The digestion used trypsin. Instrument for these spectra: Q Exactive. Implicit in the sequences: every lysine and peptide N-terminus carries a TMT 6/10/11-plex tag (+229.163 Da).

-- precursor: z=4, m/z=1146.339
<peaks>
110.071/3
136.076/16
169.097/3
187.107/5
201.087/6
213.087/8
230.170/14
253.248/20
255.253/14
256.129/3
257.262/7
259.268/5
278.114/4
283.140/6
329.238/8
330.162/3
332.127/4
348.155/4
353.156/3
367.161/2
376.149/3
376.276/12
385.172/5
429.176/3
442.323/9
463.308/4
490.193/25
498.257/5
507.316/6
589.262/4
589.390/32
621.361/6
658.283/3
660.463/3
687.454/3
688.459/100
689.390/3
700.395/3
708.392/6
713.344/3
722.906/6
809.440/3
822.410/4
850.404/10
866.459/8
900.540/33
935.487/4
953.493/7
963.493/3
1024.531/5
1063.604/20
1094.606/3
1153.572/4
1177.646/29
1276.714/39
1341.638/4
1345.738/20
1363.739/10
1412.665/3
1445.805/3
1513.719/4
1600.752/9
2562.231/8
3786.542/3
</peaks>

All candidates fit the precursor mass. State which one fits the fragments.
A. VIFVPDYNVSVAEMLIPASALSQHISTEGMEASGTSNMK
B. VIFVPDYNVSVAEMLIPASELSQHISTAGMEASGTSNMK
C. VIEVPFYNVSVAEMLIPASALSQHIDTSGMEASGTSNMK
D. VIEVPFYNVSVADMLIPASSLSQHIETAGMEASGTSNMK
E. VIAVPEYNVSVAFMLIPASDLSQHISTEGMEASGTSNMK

B, which is VIFVPDYNVSVAEMLIPASELSQHISTAGMEASGTSNMK.

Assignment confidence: 99%
Identified fragments: [(110.07, "imm. H"), (136.08, "imm. Y"), (169.10, "internal PA"), (187.11, "internal VS"), (201.09, "internal AE"), (213.09, "internal PD"), (230.17, "cleaved tag"), (256.13, "internal PAS"), (278.11, "internal YN"), (329.24, "b1"), (332.13, "internal AEM"), (353.16, "internal SQH"), (376.15, "internal PDY"), (376.28, "y1"), (385.17, "internal PASE"), (442.32, "b2"), (490.19, "internal PDYN"), (498.26, "internal PASEL"), (507.32, "y2"), (589.26, "internal PDYNV"), (589.39, "b3"), (621.36, "y3"), (660.46, "a4"), (688.46, "b4"), (708.39, "y4"), (809.44, "y5"), (866.46, "y6"), (900.54, "b6"), (935.49, "y7-H2O"), (953.49, "y7"), (1024.53, "y8"), (1063.60, "b7"), (1153.57, "y9"), (1177.65, "b8"), (1276.71, "b9"), (1341.64, "y11"), (1345.74, "b10-H2O"), (1363.74, "b10"), (1412.67, "y12"), (1513.72, "y13"), (1600.75, "y14")]